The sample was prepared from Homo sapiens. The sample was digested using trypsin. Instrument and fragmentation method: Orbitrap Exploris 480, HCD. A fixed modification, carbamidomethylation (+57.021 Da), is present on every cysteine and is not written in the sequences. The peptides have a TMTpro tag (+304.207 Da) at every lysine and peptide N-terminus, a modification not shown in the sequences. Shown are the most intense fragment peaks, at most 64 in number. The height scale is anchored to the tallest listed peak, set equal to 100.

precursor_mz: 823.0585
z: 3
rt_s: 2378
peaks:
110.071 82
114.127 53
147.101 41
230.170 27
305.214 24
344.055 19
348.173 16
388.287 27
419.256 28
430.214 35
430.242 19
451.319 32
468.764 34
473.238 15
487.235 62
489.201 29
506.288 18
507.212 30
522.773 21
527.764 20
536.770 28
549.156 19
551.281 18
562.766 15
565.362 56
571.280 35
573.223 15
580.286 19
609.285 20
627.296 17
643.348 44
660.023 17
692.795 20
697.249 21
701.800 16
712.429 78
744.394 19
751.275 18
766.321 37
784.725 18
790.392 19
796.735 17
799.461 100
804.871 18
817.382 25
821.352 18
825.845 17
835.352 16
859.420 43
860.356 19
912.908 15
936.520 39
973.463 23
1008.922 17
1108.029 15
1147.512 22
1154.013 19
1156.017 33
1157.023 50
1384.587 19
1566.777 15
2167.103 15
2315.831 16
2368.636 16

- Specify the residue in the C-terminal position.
  Lysine, symbol K.

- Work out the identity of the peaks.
  y(1) +K (451.319), y(2) +N (565.362), y(3) +F (712.429), y(4) +S (799.461), y(5) +H (936.520), y(5) 2+ (468.764), y(10) 2+ (804.871), y(12) 2+ +TD (912.908), b(1) +N (419.256), b(2) +S (506.288), b(3) +H (643.348), b(4) +T (744.394), b(5) +D (859.420), b(5) 2+ (430.214), b(6) +N (973.463), b(6) 2+ (487.235), b(7) 2+ +V (536.770), b(8) 2+ +S (580.286), b(9) 2+ +Y(+79.97) (701.800), b(10) 2+ +E (766.321), b(14) 2+ (1008.922), b(7)-H2O 2+ (527.764), b(8)-H2O 2+ (571.280), b(9)-H2O (1384.587), b(9)-H2O 2+ (692.795), b(11)-H2O 2+ (825.845), precursor-H3PO4 3+ (790.392), precursor-NH3 3+ (817.382), imm H (110.071), intact tag (305.214)

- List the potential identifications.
  NSHTDNVSY(+79.97)EHSFNK, 95%

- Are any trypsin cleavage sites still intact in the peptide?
  No site was missed.

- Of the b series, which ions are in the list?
  b1, b2, b3, b4, b5, b6, b7, b8, b9, b10 and b14.

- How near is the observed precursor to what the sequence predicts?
  Error +3.0 ppm vs. calculated m/z 823.0560.

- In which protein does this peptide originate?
  Adhesion G-protein coupled receptor G6 (ADGRG6, Q86SQ4), residues 1188 to 1202.